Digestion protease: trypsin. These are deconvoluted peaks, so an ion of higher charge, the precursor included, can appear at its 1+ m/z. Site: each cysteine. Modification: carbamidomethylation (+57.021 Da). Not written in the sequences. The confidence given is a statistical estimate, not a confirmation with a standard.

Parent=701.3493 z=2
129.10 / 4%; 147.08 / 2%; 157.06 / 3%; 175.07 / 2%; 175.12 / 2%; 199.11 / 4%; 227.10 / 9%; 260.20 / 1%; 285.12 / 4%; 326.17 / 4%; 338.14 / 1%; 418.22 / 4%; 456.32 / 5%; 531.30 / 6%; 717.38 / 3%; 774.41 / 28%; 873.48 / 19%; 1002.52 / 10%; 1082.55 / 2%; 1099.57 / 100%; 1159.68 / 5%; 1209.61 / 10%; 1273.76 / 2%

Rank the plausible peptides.
SSQPEVGWLGWR (prob. 99%)

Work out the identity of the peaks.
y1+ at 175.12; y3+ at 418.22; y4+ at 531.30; y5+ at 717.38; y6+ at 774.41; y7+ at 873.48; y8+ at 1002.52; y9+ at 1099.57; b2+ at 175.07; y9-NH3+ at 1082.55; y10-H2O+ at 1209.61; b2-H2O+ at 157.06; b3-H2O+ at 285.12; a2+ at 147.08; internal PE-CO at 199.11; internal PE at 227.10; internal PEV at 326.17

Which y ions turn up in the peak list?
y1, y3, y4, y5, y6, y7, y8 and y9.